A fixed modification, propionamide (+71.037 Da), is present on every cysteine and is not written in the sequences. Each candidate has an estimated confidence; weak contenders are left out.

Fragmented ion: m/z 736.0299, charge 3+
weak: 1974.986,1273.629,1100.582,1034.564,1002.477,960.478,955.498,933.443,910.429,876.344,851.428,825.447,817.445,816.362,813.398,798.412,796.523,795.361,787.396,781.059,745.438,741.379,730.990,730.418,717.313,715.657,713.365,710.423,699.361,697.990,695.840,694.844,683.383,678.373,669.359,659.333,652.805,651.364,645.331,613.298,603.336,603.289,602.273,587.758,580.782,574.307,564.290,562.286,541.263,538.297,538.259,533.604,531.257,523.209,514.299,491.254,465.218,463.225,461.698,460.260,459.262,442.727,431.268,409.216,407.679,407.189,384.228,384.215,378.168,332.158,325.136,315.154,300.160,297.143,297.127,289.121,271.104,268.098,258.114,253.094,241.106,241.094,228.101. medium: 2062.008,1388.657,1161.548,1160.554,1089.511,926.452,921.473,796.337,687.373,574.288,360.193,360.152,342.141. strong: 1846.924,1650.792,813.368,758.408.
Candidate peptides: {"GSSGAPVYVDLAYIPNHCSGK": "99%"}
Matched intensity: 59%
Bond coverage: 12 of 20
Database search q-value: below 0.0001
From protein: Microtubule-associated protein 1A (MAP1A, P78559)
Position in protein: 2685-2705
Residues the ladder does not order: G1-S2, G4-A5, P6-V7, Y8-V9, P15-N16, C18-K21
Fragment ions:
y4	465.22
y5	602.27
y7	813.37
y7²⁺	407.19
y8	926.45
y9	1089.51
y10	1160.55
y10²⁺	580.78
y11	1273.63
y12	1388.66
y12²⁺	694.84
y14	1650.79
y16	1846.92
y18	1974.99
y19	2062.01
b5	360.15
b10	933.44
y7-H2O	795.36
y7-NH3	796.34
b4-H2O	271.10
b5-H2O	342.14
b7-H2O	538.26
a5	332.16
internal-PVY	360.19
internal-YVD	378.17
internal-PVYV	459.26
internal-YVDL	491.25
internal-PNHC	523.21
internal-PVYVD	574.29
internal-PVYVDL	687.37
y10+i	1161.55

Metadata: The sample was prepared from Homo sapiens. Experimental condition: material: cerebral cortex; clinical group: Alzheimer disease; extract: sarkosyl-insoluble fraction. Digest: trypsin. The experiment used timsTOF Pro as its mass spectrometer.